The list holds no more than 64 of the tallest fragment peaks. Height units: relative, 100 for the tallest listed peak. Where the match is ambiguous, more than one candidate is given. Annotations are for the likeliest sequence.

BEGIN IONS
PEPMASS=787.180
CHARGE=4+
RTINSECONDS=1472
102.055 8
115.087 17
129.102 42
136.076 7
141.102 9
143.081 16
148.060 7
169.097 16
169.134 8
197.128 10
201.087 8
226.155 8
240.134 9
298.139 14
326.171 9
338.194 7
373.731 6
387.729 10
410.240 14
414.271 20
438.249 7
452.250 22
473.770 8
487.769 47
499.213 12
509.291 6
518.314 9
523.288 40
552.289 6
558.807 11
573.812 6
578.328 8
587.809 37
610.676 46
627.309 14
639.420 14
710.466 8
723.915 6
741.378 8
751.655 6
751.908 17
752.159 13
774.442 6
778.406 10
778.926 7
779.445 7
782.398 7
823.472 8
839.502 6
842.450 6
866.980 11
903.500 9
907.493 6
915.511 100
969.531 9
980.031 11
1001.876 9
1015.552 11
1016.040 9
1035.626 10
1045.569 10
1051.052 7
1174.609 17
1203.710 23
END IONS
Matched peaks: no ion series assigned
Best hit: no confident match

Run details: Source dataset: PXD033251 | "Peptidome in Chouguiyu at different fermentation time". Source organism: Siniperca chuatsi. The sample: material: fermented fish (Chouguiyu); treatment: spontaneous fermentation; time: 8 days fermentation; extract: peptide extract (0.01 M HCl, ethanol deproteinised). The samples were not digested with a protease. Fragment spectra were generated by HCD and measured on Q Exactive HF.